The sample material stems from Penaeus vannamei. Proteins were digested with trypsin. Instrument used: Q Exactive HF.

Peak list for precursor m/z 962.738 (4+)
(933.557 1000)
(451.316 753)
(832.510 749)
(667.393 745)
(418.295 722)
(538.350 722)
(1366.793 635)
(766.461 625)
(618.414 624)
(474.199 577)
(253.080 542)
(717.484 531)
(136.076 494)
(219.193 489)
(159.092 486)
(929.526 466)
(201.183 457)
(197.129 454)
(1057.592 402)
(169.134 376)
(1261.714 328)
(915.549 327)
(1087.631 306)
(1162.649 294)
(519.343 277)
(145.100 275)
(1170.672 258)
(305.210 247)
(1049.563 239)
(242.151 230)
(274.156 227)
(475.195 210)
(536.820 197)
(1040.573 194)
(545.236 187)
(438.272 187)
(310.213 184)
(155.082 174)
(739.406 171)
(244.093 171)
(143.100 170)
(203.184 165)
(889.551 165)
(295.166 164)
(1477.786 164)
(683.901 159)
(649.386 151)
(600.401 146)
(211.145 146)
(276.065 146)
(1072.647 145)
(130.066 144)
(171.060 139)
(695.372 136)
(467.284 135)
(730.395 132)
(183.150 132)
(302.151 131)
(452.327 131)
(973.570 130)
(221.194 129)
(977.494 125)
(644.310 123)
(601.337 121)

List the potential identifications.
[iTRAQ8plex]-LTVVDTPGFGDAVDNSDC[Carbamidomethyl]WQPVIQYVESK[iTRAQ8plex] - 0.99

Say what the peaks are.
933.557 (b(6)) | 451.316 (y(1)) | 832.510 (b(5)) | 667.393 (y(3)) | 418.295 (b(1)) | 538.350 (y(2)) | 1366.793 (y(9)) | 766.461 (y(4)) | 618.414 (b(3)) | 474.199 (PGFGD internal) | 717.484 (b(4)) | 136.076 (immonium Y) | 159.092 (immonium W) | 929.526 (y(5)) | 197.129 (PV internal) | 1057.592 (y(6)) | 169.134 (PV-CO internal) | 915.549 (b(6)-H2O) | 1087.631 (b(8)) | 519.343 (b(2)) | 1170.672 (y(7)) | 242.151 (IQ internal) | 545.236 (PGFGDA internal) | 438.272 (QPVI internal) | 310.213 (PVI internal) | 155.082 (PG internal) | 739.406 (y(10)-NH3²⁺) | 244.093 (GDA internal) | 1477.786 (b(12)) | 683.901 (y(9)²⁺) | 649.386 (y(3)-H2O) | 600.401 (b(3)-H2O) | 276.065 (DC[Carbamidomethyl] internal) | 302.151 (PGF internal) | 601.337 (PVIQY internal)

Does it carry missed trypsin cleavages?
There are none.

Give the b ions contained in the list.
b1, b2, b3, b4, b5, b6, b8 and b12.